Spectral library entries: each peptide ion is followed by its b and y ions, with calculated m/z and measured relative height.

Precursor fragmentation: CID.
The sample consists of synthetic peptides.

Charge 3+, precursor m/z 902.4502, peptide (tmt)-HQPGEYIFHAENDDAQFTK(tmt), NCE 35
367.229 16 b1
376.276 33 y1
389.706 10 b5 2+
412.247 2 y5 2+
469.761 2 y6 2+
471.238 63 b6 2+
477.323 37 y2
495.288 57 b2
527.274 2 y7 2+
527.780 27 b7 2+
584.296 4 y8 2+
601.314 29 b8 2+
624.392 65 y3
649.362 4 b4
669.843 61 b9 2+
684.336 4 y10 2+
705.362 88 b10 2+
752.450 84 y4
769.883 98 b11 2+
778.405 41 b5
823.488 100 y5
826.399 69 y12 2+
884.418 96 b13 2+
938.514 69 y6
941.468 84 b6
964.473 22 y14 2+
977.450 45 b15 2+
1028.994 6 y15 2+
1041.479 75 b16 2+
1053.541 37 y7
1054.552 73 b7
1057.505 6 y16 2+
1106.031 80 y17 2+
1115.014 51 b17 2+
1165.537 14 b18 2+
1167.584 41 y8
1170.061 6 y18 2+
1201.620 90 b8
1296.627 41 y9
1338.679 14 b9
1367.664 61 y10
1409.716 2 b10
1504.723 18 y11
1651.791 8 y12
1652.802 4 b12

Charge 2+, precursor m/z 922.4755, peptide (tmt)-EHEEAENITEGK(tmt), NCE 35
359.213 31 b1
376.276 14 y1
433.297 79 y2
496.272 44 b2
534.743 2 b7 2+
562.340 32 y3
591.285 2 b8 2+
610.322 1 y9 2+
625.314 50 b3
663.387 88 y4
734.841 9 b11 2+
743.373 37 y11 2+
754.357 80 b4
776.472 29 y5
825.394 41 b5
890.514 100 y6
954.437 61 b6
1019.557 38 y7
1068.479 46 b7
1090.594 73 y8
1181.564 62 b8
1219.637 75 y9
1282.611 13 b9
1348.679 39 y10
1411.654 60 b10
1468.675 18 b11
1485.738 59 y11

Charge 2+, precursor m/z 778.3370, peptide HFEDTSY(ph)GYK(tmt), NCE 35
285.135 71 b2
315.630 8 b5 2+
359.146 7 b6 2+
376.276 92 y1
414.177 27 b3
463.715 13 y5 2+
480.660 3 b7 2+
509.171 6 b8 2+
514.239 6 y6 2+
529.204 75 b4
539.339 15 y2
571.752 10 y7 2+
590.703 27 b9 2+
596.361 70 y3
630.252 23 b5
636.273 10 y8 2+
709.808 86 y9 2+
717.284 100 b6
839.390 44 y4
926.422 61 y5
960.313 20 b7
1017.335 15 b8
1027.470 87 y6
1142.497 61 y7
1180.398 35 b9
1271.539 34 y8
1418.608 15 y9

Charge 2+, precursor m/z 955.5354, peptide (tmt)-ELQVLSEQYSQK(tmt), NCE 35
359.213 30 b1
376.276 20 y1
472.297 30 b2
504.334 12 y2
506.269 1 y6 2+
591.366 36 y3
600.355 92 b3
655.861 3 y9 2+
699.424 84 b4
754.430 36 y4
812.508 76 b5
882.488 43 y5
899.540 29 b6
1011.531 33 y6
1028.583 30 b7
1098.563 100 y7
1156.641 30 b8
1211.647 97 y8
1310.715 45 y9
1319.704 22 b9
1406.736 11 b10
1438.774 28 y10
1534.795 11 b11
1551.858 27 y11

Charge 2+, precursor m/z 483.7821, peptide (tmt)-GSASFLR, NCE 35
175.119 33 y1
287.192 4 b1
288.203 5 y2
374.224 6 b2
435.271 4 y3
445.261 10 b3
522.303 5 y4
532.293 28 b4
593.341 7 y5
679.361 100 b5
680.373 41 y6
792.445 65 b6

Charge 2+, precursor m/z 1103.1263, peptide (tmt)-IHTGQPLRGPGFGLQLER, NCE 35
343.254 5 b1
480.313 10 b2
537.291 6 y10 2+
545.304 3 y4
581.361 4 b3
638.382 3 b4
643.880 1 b10 2+
658.388 1 y5
715.410 6 y6
720.410 3 y13 2+
745.925 1 b12 2+
766.441 27 b5
774.436 3 b13 2+
784.439 2 y14 2+
812.950 4 y15 2+
830.978 6 b14 2+
862.478 4 y7
863.494 9 b6
895.007 8 b15 2+
919.500 3 y8
932.003 9 y17 2+
951.549 11 b16 2+
976.578 5 b7
1016.070 39 b17 2+
1016.552 43 y9
1073.574 100 y10
1132.679 21 b8
1189.700 7 b9
1229.675 3 y11
1286.753 2 b10
1343.775 2 b11
1439.812 5 y13
1547.864 3 b13
1660.948 3 b14
1725.939 1 y16
1789.007 2 b15
1902.091 6 b16

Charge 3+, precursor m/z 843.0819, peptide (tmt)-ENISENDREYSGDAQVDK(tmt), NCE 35
359.213 4 b1
376.276 22 y1
473.256 4 b2
491.303 6 y2
586.340 5 b3
590.371 5 y3
594.296 3 b8 2+
658.818 3 b9 2+
673.372 3 b4
718.430 3 y4
740.349 3 b10 2+
748.881 32 y11 2+
783.865 3 b11 2+
789.467 47 y5
802.414 7 b5
806.394 2 y12 2+
812.376 4 b12 2+
863.416 5 y13 2+
869.890 100 b13 2+
904.494 2 y6
905.408 4 b14 2+
916.457 2 b6
927.937 1 y14 2+
961.515 5 y7
969.437 9 b15 2+
971.453 7 y15 2+
1018.972 4 b16 2+
1027.995 3 y16 2+
1031.484 20 b7
1048.547 4 y8
1076.485 52 b17 2+
1085.016 11 y17 2+
1187.585 12 b8
1211.611 2 y9
1340.653 2 y10
1738.772 1 b13

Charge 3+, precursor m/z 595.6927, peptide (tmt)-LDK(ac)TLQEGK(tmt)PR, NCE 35
175.119 1 y1
272.172 4 y2
314.697 1 b3 2+
315.218 2 y3 2+
343.254 25 b1
365.221 2 b4 2+
408.250 2 y5 2+
458.281 23 b2
472.280 5 y6 2+
528.822 6 y7 2+
550.313 2 b7 2+
579.346 6 y8 2+
628.387 6 b3
629.430 2 y3
664.398 50 y9 2+
686.451 8 y4
721.912 13 y10 2+
729.434 12 b4
757.453 25 b9 2+
805.980 13 b10 2+
815.494 100 y5
842.518 6 b5
943.552 4 y6
970.577 3 b6
1056.636 2 y7
1099.620 8 b7

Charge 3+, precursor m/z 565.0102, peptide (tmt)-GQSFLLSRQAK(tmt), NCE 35
287.192 5 b1
366.240 5 y4 2+
376.276 74 y1
409.756 11 y5 2+
415.250 11 b2
447.313 68 y2
466.298 11 y6 2+
502.282 21 b3
522.840 11 y7 2+
575.371 63 y3
596.374 16 y8 2+
623.859 21 b9 2+
639.890 32 y9 2+
649.351 58 b4
659.377 26 b10 2+
703.919 16 y10 2+
762.435 100 b5
875.519 42 b6
962.551 11 b7

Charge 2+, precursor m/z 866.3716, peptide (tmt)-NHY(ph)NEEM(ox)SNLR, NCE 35
288.203 14 y2
318.660 2 y5 2+
344.213 45 b1
383.182 1 y6 2+
402.246 19 y3
447.703 3 y7 2+
481.272 29 b2
484.197 4 b5 2+
489.278 31 y4
548.719 17 b6 2+
622.236 3 b7 2+
626.239 5 y9 2+
636.313 50 y5
665.752 6 b8 2+
722.774 27 b9 2+
724.302 32 b3
765.356 76 y6
779.316 41 b10 2+
838.345 30 b4
894.399 10 y7
967.387 81 b5
1008.441 31 y8
1096.430 100 b6
1243.465 13 b7
1251.471 34 y9
1330.497 3 b8
1388.530 45 y10
1444.540 11 b9
1557.624 30 b10

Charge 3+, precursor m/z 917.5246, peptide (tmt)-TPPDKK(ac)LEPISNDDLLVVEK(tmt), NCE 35
331.218 10 b1
376.276 20 y1
465.315 2 y6 2+
469.779 6 b6 2+
505.318 63 y2
526.321 13 b7 2+
580.342 2 y8 2+
590.842 46 b8 2+
604.387 97 y3
640.350 12 b4
695.911 14 b10 2+
703.455 100 y4
737.422 3 y11 2+
739.427 2 b11 2+
768.445 6 b5
785.948 72 y12 2+
796.448 5 b12 2+
816.539 37 y5
853.962 21 b13 2+
929.623 14 y6
938.551 1 b6
968.017 15 b15 2+
1024.559 74 b16 2+
1044.650 10 y7
1051.635 17 b7
1056.112 10 y16 2+
1074.094 65 b17 2+
1123.628 12 b18 2+
1159.677 5 y8
1162.151 21 y18 2+
1180.677 38 b8
1210.678 5 y19 2+
1273.720 3 y9
1277.730 26 b9
1360.752 16 y10
1390.814 5 b10
1473.836 2 y11
1477.846 4 b11
1570.889 18 y12
1699.932 4 y13
1983.121 2 y15

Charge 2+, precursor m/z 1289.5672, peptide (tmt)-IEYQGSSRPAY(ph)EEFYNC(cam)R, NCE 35
449.193 10 y3
472.297 33 b2
612.256 17 y4
635.360 14 b3
759.324 58 y5
763.419 31 b4
781.366 2 b11 2+
792.819 2 y11 2+
820.440 22 b5
879.851 8 y13 2+
888.367 55 y6
907.472 17 b6
908.361 10 y14 2+
910.409 4 b13 2+
972.391 8 y15 2+
983.943 25 b14 2+
994.504 12 b7
1017.409 15 y7
1053.922 14 y16 2+
1065.475 9 b15 2+
1118.444 10 y17 2+
1122.496 25 b16 2+
1150.605 100 b8
1202.511 33 b17 2+
1247.658 12 b9
1260.439 11 y8
1318.695 14 b10
1331.476 20 y9
1428.529 91 y10
1561.725 8 b11
1584.630 3 y11
1671.662 8 y12
1690.768 22 b12
1758.694 7 y13
1815.716 13 y14
1819.810 24 b13
1966.879 11 b14